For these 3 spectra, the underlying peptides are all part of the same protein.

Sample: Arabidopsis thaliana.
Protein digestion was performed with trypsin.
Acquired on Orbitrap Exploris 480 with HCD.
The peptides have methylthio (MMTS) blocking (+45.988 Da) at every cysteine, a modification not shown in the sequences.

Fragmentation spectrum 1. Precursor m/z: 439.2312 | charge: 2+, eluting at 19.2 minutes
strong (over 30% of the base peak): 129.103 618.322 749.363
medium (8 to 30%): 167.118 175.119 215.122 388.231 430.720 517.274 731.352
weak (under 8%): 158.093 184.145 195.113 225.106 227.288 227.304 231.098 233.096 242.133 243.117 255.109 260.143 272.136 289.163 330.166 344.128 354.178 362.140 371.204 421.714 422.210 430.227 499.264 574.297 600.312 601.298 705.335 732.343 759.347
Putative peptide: KMTEVNR (confidence 0.99)
Ions assigned: y1-NH3 (158.09) | y1 (175.12) | internal TE (231.10) | internal MT (233.10) | b2-H2O (242.13) | b2-NH3 (243.12) | b2 (260.14) | y2-NH3 (272.14) | y2 (289.16) | internal TEV (330.17) | internal MTE-H2O (344.13) | internal MTE (362.14) | y3-NH3 (371.20) | y3 (388.23) | precursor-H2O²⁺ (430.23) | precursor-NH3²⁺ (430.72) | y4-H2O (499.26) | y4 (517.27) | y5-H2O (600.31) | y5-NH3 (601.30) | y5 (618.32) | y6-H2O (731.35) | y6-NH3 (732.34) | y6 (749.36)

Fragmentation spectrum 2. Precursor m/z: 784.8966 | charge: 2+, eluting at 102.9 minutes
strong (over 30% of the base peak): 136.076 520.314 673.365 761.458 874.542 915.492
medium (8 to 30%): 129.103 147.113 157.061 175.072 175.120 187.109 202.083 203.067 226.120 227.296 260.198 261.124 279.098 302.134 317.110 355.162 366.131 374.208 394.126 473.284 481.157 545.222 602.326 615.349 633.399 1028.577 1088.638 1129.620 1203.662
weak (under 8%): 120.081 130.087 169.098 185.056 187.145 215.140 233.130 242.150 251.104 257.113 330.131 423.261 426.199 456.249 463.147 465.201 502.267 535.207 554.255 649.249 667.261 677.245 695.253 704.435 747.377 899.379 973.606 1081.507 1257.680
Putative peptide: SDYDN(deam)VIGALPYLK (confidence 0.99)
Ions assigned: y1-H2O (129.10) | y1-NH3 (130.09) | Imm-Y (136.08) | y1 (147.11) | a2 (175.07) | b2-H2O (185.06) | b2 (203.07) | internal PY-CO (233.13) | internal IGA (242.15) | internal DY-CO (251.10) | y2 (260.20) | internal PY (261.12) | internal DY (279.10) | internal DN(deam)V (330.13) | b3 (366.13) | internal LPY (374.21) | internal DYD (394.13) | y3 (423.26) | b4-H2O (463.15) | b4 (481.16) | y4 (520.31) | y5 (633.40) | a6 (667.26) | b6-H2O (677.25) | b6 (695.25) | y6 (704.44) | y7 (761.46) | y8 (874.54) | y9 (973.61) | y10 (1088.64) | y11 (1203.66)

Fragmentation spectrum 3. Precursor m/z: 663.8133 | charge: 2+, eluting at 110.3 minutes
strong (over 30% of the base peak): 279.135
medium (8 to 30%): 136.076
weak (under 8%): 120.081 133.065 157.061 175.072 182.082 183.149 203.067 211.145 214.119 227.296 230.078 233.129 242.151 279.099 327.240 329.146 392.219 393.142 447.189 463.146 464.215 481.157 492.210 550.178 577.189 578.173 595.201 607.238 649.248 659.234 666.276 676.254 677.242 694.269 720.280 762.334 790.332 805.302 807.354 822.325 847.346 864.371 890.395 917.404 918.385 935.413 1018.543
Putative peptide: SDYDNVIGALPY (confidence 0.99)
Ions assigned: Imm-Y (136.08) | a2 (175.07) | y1 (182.08) | internal LP-CO (183.15) | b2 (203.07) | internal LP (211.15) | internal NV (214.12) | internal DN (230.08) | internal IGA (242.15) | internal DY (279.10) | y2 (279.14) | internal DNV (329.15) | y3 (392.22) | internal YDN (393.14) | b4-H2O (463.15) | b4 (481.16) | internal YDNV (492.21) | b5-H2O (577.19) | b5-NH3 (578.17) | b5 (595.20) | a6 (666.28) | b6-H2O (676.25) | b6-NH3 (677.24) | b6 (694.27) | b7-NH3 (790.33) | b7 (807.35) | b8-NH3 (847.35) | b8 (864.37) | b9-H2O (917.40) | b9-NH3 (918.39) | b9 (935.41)

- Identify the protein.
  Large ribosomal subunit protein bL35c (RPL35, Q8VZ55).

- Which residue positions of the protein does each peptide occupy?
  KMTEVNR (119-125), SDYDNVIGALPY (126-137), SDYDNVIGALPYLK (126-139).

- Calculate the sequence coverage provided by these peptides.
  21 of 145 residues; coverage 14%.